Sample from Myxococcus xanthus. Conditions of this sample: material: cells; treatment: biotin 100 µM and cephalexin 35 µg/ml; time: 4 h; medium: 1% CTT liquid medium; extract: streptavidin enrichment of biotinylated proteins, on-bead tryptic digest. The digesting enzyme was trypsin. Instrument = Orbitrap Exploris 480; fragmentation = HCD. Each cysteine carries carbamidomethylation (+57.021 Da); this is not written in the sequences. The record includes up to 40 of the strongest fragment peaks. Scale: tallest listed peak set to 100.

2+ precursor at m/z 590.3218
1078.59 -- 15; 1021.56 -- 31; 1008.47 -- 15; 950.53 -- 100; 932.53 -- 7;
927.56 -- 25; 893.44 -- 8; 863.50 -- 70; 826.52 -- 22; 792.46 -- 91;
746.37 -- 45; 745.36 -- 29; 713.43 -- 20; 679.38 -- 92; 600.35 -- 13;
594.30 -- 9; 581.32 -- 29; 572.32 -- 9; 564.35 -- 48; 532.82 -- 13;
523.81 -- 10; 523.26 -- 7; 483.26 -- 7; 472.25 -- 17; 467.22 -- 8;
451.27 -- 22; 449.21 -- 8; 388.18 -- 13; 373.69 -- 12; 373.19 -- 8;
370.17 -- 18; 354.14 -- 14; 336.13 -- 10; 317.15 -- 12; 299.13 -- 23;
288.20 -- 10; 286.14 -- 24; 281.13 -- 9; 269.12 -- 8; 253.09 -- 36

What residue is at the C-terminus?
Arginine (R).

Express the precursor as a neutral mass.
Evaluating 2 × (m/z − 1.00728) gives 1178.629 Da.

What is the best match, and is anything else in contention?
1. TGASALDIYLR: 99%

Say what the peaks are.
288.20: y_2, 299.13: b_4-H2O, 317.15: b_4, 370.17: b_5-H2O, 388.18: b_5, 451.27: y_3, 483.26: b_6-H2O, 564.35: y_4, 581.32: parent-H2O²⁺, 679.38: y_5, 792.46: y_6, 863.50: y_7, 932.53: y_8-H2O, 950.53: y_8, 1021.56: y_9, 1078.59: y_10